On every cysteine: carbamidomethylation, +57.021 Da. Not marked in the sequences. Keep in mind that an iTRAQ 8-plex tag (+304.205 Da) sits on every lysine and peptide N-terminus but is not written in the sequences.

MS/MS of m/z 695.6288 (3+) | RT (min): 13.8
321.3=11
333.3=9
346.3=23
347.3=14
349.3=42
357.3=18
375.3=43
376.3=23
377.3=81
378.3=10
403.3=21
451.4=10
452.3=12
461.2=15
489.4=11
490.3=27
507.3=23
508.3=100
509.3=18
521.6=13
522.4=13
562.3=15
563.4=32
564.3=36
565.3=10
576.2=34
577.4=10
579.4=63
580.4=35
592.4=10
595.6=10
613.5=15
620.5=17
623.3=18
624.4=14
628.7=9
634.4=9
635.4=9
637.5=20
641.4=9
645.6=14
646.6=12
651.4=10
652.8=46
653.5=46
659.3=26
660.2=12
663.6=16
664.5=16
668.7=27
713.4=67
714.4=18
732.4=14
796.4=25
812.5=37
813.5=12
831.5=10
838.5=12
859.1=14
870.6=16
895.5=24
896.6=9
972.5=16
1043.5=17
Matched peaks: y3 +NGR at 346.3, y4 +D at 461.2, y5 +D at 576.2, y6 +H at 713.4, y7 +V at 812.5, y8 +C at 972.5, y9 +A at 1043.5, y9^2+ at 522.4, y11^2+ +VM[Oxidation] at 645.6, b1 +M[Oxidation] at 452.3, b5 at 796.4, b6 +V at 895.5, b9^2+ +M[Oxidation]AC at 637.5, b13^2+ at 870.6, y5 M+1 at 577.4, y6 M+1 at 714.4, y7 M+1 at 813.5, b6 M+1 at 896.6
Candidates:
1) M[Oxidation]GGDDVM[Oxidation]ACVHDDNGR [almost certain]
Modifications: oxidation on M1 and oxidation on M7 | Chemical formula: C73[13C]7H129N26[15N]O32S3 | Error: -0.9 ppm | Matched intensity: 27% | Bonds covered: 10 of 15 | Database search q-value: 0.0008 | Stretches of unproven order: G2-D5, N14-R16

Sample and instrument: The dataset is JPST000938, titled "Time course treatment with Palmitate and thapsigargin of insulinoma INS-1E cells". Sample from Rattus rattus. The sample: material: INS-1E insulinoma cells; strain: INS-1E. Proteins were subjected to digestion with trypsin. The instrument in this experiment was LTQ Orbitrap Velos; ions were fragmented by CID. MS2 resolution: low (0.5 m/z tolerance).